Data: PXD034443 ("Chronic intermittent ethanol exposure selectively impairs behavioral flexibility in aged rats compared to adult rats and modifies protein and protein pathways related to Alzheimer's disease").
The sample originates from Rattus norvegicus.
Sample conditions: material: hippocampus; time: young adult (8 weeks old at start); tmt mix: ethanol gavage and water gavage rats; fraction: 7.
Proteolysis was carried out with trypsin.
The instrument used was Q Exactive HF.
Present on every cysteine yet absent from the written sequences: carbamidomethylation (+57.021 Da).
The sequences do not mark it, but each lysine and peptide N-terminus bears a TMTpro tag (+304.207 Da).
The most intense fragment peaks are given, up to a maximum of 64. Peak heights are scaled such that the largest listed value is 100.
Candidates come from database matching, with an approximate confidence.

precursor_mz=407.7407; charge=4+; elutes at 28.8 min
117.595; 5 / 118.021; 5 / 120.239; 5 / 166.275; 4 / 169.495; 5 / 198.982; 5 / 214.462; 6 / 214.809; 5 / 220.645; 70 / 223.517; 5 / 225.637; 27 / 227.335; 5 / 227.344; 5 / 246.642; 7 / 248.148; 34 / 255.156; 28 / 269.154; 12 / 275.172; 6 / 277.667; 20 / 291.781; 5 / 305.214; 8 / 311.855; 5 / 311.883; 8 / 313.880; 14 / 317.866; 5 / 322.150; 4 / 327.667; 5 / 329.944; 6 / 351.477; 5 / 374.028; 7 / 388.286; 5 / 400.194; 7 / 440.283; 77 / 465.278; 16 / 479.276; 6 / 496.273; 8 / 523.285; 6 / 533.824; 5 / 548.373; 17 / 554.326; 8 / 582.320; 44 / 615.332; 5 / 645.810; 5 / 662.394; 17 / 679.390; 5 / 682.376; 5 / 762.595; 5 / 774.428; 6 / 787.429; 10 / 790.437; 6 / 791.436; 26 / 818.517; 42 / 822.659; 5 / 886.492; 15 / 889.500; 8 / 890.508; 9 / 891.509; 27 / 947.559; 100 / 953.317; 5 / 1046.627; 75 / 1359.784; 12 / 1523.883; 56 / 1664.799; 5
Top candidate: NYVENRPK
Confidence: 0.90
Calculated monoisotopic mass: 1626.9339 Da; Precursor error: -0.1 ppm; Measured neutral mass: 1626.934 Da
Peaks accounted for:
| m/z | ion |
|---|---|
| 548.37 | y_2+ |
| 818.52 | y_4+ |
| 947.56 | y_5+ |
| 1046.63 | y_6+ |
| 582.32 | b_2+ |
| 465.28 | y_5-H2O++ |
| 554.33 | a_2+ |
| 400.19 | int(ENR) |
| 305.21 | whole tag |